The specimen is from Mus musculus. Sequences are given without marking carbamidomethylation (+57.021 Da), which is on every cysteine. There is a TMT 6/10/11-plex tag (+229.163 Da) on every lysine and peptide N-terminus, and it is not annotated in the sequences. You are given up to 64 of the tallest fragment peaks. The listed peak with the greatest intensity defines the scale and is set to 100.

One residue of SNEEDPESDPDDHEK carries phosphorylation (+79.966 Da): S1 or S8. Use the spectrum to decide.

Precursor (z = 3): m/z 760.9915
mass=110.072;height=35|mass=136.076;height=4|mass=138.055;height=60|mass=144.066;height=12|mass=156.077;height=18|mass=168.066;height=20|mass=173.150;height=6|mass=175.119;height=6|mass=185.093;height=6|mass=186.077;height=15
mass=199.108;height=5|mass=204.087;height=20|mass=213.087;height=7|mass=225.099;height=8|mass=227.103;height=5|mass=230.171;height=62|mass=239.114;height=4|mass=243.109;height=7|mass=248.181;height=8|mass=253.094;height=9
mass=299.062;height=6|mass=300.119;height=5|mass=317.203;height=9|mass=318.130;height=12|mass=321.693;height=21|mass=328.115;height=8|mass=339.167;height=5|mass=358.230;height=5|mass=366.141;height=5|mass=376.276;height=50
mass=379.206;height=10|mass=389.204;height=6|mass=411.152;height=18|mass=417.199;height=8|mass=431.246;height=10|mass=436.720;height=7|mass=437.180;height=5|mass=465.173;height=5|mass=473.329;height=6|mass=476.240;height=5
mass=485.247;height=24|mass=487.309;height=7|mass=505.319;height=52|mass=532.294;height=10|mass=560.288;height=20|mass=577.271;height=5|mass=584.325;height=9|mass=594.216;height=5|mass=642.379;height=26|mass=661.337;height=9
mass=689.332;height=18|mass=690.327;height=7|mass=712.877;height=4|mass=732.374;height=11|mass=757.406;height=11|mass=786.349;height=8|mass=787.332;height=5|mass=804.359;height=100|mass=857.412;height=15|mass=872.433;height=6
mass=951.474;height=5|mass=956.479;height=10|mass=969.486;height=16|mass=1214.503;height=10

The modification is placed on S8, which gives SNEEDPES(+79.97)DPDDHEK. The modification must be on S8, not on S1, to fit b3 at 560.288, b4 at 689.332 and b5 at 804.359.

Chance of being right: 0.99
Marked peaks: 376.276: y1; 505.319: y2; 642.379: y3; 321.693: y3++; 757.406: y4; 379.206: y4++; 872.433: y5; 436.720: y5++; 969.486: y6; 485.247: y6++; 317.203: b1; 431.246: b2; 560.288: b3; 689.332: b4; 804.359: b5; 487.309: y2-H2O; 951.474: y6-H2O; 476.240: y6-H2O++; 577.271: y8-H3PO4++; 786.349: b5-H2O; 787.332: b5-NH3; 1214.503: b9-H3PO4; 532.294: a3; 661.337: a4; 185.093: internal DP-CO; 199.108: internal PE-CO; 213.087: internal DP; 225.099: internal DH-CO; 227.103: internal PE; 253.094: internal DH; 328.115: internal DPD; 465.173: internal PDDH; 594.216: internal PDDHE; 110.072: immonium H; 230.171: intact tag; 690.327: b4 M+1